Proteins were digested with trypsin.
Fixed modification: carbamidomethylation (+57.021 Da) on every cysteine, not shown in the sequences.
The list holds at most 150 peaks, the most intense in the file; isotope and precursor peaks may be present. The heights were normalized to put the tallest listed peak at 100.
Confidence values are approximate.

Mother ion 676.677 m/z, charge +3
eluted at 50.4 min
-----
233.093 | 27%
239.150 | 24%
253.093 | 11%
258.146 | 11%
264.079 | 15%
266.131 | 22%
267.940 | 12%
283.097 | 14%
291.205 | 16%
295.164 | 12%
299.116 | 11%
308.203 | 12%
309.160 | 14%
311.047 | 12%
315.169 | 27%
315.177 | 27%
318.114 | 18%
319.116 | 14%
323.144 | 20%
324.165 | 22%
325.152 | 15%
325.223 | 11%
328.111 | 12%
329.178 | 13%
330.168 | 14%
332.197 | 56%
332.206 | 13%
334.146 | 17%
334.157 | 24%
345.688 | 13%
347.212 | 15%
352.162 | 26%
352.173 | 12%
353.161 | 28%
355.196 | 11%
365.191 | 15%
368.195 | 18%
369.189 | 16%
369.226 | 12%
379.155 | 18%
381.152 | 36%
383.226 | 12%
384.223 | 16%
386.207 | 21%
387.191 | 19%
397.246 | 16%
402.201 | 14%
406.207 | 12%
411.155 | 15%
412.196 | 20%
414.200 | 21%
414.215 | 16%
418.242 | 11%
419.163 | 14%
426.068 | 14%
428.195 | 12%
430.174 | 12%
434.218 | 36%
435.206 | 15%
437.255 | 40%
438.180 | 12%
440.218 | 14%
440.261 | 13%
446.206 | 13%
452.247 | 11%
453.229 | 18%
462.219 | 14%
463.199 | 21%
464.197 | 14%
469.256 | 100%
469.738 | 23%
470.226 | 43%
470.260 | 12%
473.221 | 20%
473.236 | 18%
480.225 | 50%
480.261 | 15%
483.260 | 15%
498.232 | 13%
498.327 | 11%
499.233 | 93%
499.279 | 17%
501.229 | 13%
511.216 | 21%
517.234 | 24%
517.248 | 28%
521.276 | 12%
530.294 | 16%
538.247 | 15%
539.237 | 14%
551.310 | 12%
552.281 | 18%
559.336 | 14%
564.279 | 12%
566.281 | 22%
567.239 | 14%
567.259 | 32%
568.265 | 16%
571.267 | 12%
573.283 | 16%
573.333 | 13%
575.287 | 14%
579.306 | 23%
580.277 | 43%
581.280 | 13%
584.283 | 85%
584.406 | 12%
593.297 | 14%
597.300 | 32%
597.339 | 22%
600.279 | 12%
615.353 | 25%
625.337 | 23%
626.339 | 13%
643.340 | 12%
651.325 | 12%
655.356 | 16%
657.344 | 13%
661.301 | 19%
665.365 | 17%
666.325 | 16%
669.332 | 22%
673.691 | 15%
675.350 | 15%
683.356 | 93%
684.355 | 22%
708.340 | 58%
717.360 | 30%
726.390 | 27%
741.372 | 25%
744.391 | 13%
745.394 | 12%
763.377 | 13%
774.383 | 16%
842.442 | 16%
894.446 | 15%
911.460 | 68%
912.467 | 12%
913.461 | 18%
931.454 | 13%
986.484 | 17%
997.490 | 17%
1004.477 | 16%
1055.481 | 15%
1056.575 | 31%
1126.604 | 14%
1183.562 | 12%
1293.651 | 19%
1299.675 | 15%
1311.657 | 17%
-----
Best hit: MEGKASLGETIDIVDHQGK
Reliability: 0.99
Competing matches: nothing close
Mods: none; Elemental formula: C85H142N24O31S; Matched intensity: 35%; Observed mass: 2027.009 Da; Order not shown by the fragments: M1-G3, S6-L7, E9-T10, D12-I13, Q17-K19
Explained peaks: y4 = 469.26, y6 = 683.36, b5-H2O = 499.23, y5 = 584.28, y8 = 911.46, y3 = 332.20, internal VDHQ = 480.23, internal DHQ = 381.15, y5-NH3 = 567.26, b7 = 717.36, b5 = 517.25, y3-NH3 = 315.17, a2 = 233.09, internal VDH = 352.16, y6 13C = 684.36, y5-H2O = 566.28, internal EGKA = 386.21, internal SLGE = 387.19, y12-H2O = 1293.65, b3 = 318.11, y12 = 1311.66, b10-H2O = 986.48, b10 = 1004.48, y6-NH3 = 666.33, b8 = 774.38, y5-NH3 13C = 568.27, y8-NH3 = 894.45, internal TID = 330.17, b4 = 446.21, y8 13C = 912.47, b4-H2O = 428.20, y4 13C = 470.26, internal SLG = 258.15